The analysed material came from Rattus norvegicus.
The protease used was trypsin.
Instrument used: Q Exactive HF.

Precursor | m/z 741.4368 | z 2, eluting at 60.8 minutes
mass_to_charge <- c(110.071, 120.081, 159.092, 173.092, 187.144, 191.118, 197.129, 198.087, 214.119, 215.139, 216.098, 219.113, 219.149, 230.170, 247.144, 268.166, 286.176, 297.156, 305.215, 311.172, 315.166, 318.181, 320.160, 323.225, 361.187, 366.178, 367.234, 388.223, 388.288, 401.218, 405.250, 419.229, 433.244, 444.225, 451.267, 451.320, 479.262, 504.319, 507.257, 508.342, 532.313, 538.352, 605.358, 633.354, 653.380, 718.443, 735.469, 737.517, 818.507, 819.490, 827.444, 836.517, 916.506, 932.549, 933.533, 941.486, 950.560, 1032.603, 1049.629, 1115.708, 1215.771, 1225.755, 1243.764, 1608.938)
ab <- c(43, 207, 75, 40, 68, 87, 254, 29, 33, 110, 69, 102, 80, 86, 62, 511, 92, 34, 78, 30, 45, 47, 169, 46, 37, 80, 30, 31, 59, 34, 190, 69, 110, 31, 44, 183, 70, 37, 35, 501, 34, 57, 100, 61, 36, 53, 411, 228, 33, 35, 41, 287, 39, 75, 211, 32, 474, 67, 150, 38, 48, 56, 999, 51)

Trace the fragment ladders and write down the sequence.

The neutral mass is 1480.859 Da for the 2+ precursor at m/z 741.4368.

Starting from water plus a proton (19.018), the y series reads from the C-terminus:
y1 451.320: +432.302 = K(+304.21)
y2 508.342: +57.022 = G
y4 735.469: +227.127 = a gap that may be A + R, or L/I + N, or Q + V (this step gives no order)
y5 836.517: +101.048 = T
y6 950.560: +114.043 = N
y7 1049.629: +99.069 = V
Remainder from the last y ion to MH+: 432.24 = an unresolved gap

Here is the b series, read from the N-terminus and starting from a proton (1.007):
b2 215.139: +214.132 = a gap that may be L/I + T (this step gives no order)
b3 286.176: +71.037 = A
b4 433.244: +147.068 = F
b5 532.313: +99.069 = V

Putting the steps together: [gap 214.132]AFVNT[gap 227.127]GK[TMTpro]. This is not a full sequence.

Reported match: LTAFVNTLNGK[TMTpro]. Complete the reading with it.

The gap of 214.132 is LT, calculated 214.132.
The gap of 227.127 is LN, calculated 227.127.
The peptide's calculated mass is 1480.857 Da.

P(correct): 99%
Peak annotations: imm. F 120.081, int. TA 173.092, a2 187.144, int. AF-CO 191.118, b2-H2O 197.129, int. NT-H2O 198.087, int. VN 214.119, b2 215.139, int. NT 216.098, int. AF 219.113, int. FV-CO 219.149, int. FV 247.144, b3-H2O 268.166, b3 286.176, int. VNT-H2O 297.156, intact tag 305.215, int. VNT 315.166, int. AFV 318.181, int. TAF 320.160, int. FVN 361.187, a4 405.250, int. TAFV 419.229, b4 433.244, y1 451.320, a5 504.319, y2 508.342, b5 532.313, y3-NH3 605.358, y4-NH3 718.443, y4 735.469, y5-H2O 818.507, y5-NH3 819.490, y5 836.517, y6-H2O 932.549, y6-NH3 933.533, y6 950.560, y7-NH3 1032.603, y7 1049.629